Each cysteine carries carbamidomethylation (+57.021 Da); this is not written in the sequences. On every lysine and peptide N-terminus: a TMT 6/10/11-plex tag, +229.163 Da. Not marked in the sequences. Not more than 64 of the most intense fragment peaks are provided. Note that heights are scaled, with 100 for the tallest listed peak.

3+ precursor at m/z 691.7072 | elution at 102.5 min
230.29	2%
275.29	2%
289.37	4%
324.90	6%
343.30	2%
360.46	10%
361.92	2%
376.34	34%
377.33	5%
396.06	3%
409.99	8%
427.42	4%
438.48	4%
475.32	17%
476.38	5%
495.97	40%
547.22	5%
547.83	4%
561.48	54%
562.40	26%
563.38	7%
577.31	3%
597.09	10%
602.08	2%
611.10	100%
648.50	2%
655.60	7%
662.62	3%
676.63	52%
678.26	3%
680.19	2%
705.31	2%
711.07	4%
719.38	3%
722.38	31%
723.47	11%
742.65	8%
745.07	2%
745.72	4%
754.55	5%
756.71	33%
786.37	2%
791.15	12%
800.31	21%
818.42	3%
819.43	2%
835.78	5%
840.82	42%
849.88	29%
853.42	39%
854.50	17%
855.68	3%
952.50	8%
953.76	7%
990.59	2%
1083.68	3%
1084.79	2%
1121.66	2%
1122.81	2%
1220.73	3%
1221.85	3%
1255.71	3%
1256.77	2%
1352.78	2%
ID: LPHAAVGDMVMCSVK - 0.99
Monoisotopic mass: 2072.0987 Da
Matched intensity: 82%
Source protein: 60S ribosomal protein L23 (PAPYR_3987, A0ABQ8UN69)
Protein positions: 434-448
Taxon: Paratrimastix pyriformis
Neutral mass: 2072.100 Da
Residues whose order the peaks leave open: P2-H3
Peak identities:
m/z 289.37: b3++
m/z 324.90: b4++
m/z 343.30: b1
m/z 360.46: b5++
m/z 361.92: y4++
m/z 376.34: y1
m/z 377.33: y1 13C
m/z 409.99: b6++
m/z 427.42: y5++
m/z 438.48: b7++
m/z 475.32: y2
m/z 476.38: y2 13C
m/z 495.97: b8++
m/z 561.48: b9++
m/z 562.40: y3
m/z 563.38: y3 13C
m/z 577.31: b3
m/z 611.10: b10++
m/z 648.50: b4
m/z 676.63: b11++
m/z 719.38: b5
m/z 722.38: y4
m/z 723.47: y4 13C
m/z 756.71: b12++
m/z 791.15: b13-H2O++
m/z 800.31: b13++
m/z 818.42: b6
m/z 849.88: b14++
m/z 853.42: y5
m/z 854.50: y5 13C
m/z 952.50: y6
m/z 990.59: b8
m/z 1083.68: y7
m/z 1084.79: y7 13C
m/z 1121.66: b9
m/z 1122.81: b9 13C
m/z 1220.73: b10
m/z 1255.71: y9
m/z 1256.77: y9 13C

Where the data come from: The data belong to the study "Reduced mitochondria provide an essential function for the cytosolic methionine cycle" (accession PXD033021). Biological source: Paratrimastix pyriformis. Sample details: material: cells; tmt channels: differential centrifugation subcellular fractions (LOPIT). The proteins had been digested by trypsin. Instrument used: Orbitrap Fusion. Fragmentation used: CID. Fragment masses are of low resolution, good to about 0.5 m/z.